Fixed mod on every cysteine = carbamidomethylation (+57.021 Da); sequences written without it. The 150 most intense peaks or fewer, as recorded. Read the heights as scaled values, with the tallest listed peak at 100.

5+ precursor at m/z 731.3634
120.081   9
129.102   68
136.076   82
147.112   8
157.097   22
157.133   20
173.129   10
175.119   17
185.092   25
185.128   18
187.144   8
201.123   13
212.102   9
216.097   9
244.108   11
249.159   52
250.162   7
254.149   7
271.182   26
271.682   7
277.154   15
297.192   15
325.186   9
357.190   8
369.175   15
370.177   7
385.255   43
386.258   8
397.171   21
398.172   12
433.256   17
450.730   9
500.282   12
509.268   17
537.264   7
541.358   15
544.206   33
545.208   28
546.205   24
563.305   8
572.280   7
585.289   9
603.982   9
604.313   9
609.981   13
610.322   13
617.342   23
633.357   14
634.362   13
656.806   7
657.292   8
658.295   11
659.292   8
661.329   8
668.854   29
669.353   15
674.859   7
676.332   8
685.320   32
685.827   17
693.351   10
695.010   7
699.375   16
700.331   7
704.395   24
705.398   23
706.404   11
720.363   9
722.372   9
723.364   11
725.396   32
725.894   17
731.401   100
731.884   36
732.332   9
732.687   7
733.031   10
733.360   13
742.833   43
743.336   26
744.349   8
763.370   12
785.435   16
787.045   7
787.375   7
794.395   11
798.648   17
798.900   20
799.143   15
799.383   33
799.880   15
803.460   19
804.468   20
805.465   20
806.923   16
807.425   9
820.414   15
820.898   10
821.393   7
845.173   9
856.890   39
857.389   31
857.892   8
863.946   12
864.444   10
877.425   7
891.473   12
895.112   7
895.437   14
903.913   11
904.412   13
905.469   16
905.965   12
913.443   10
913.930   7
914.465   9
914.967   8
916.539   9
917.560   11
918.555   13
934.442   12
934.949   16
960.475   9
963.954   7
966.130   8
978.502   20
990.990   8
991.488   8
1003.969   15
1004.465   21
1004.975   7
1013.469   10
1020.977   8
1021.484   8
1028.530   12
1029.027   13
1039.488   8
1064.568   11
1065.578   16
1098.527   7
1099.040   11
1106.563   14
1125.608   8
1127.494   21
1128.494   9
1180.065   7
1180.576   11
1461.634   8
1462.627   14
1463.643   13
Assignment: RYLPSPAKPDPNLYNTLDLN(+0.98)GGKGGPGDEDDPLR
Match confidence: near certain, 98%
Theoretical neutral mass: 3651.7805 Da
Mass error: +0.0 ppm
Explained intensity: 37%
Bond coverage: 19 of 33
Source protein: Band 3 anion transport protein (Slc4a1, P04919)
Protein positions: 359-392
Stretches of unproven order: R1-L3, P4-S5, P6-A7, K8-D10, P11-N12, G22-K23, G24-D28, E29-D30, P32-L33
Peak identities: 136.076 -> immonium Y, 175.119 -> y1, 212.102 -> internal GGP, 297.192 -> internal PAK, 325.186 -> internal PNL, 385.255 -> y3, 386.258 -> y3 iso1, 433.256 -> b3, 500.282 -> y4, 509.268 -> internal PAKPD, 537.264 -> internal PDPNL, 563.305 -> b10++, 609.981 -> b16+++, 617.342 -> b5, 656.806 -> y13++, 668.854 -> b12++, 669.353 -> b12++ iso1, 685.320 -> y14++, 685.827 -> y14++ iso1, 700.331 -> internal PDPNLY, 725.396 -> b13++, 725.894 -> b13++ iso1, 742.833 -> y15++, 743.336 -> y15++ iso1, 744.349 -> y6, 785.435 -> b7, 799.383 -> y16++, 799.880 -> y16++ iso1, 806.923 -> b14++, 807.425 -> b14++ iso1, 856.890 -> y17++, 857.389 -> y17++ iso1, 857.892 -> y17++ iso2, 863.946 -> b15++, 864.444 -> b15++ iso1, 905.469 -> b16-H2O++, 905.965 -> b16-H2O++ iso1, 913.443 -> y18++, 914.465 -> b16++, 914.967 -> b16++ iso1, 963.954 -> y19++, 1020.977 -> y20++, 1021.484 -> y20++ iso1, 1028.530 -> b18++, 1029.027 -> b18++ iso1, 1125.608 -> b10, 1127.494 -> y11, 1128.494 -> y11 iso1

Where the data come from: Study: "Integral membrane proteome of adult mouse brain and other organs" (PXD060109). The sample originates from Mus musculus. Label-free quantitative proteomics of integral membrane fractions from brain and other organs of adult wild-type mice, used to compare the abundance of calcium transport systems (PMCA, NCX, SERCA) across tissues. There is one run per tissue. The sample: genotype: wild type; material: heart; extract: integral membrane fraction (carbonate-extracted); time: adult. The proteins were cleaved with trypsin.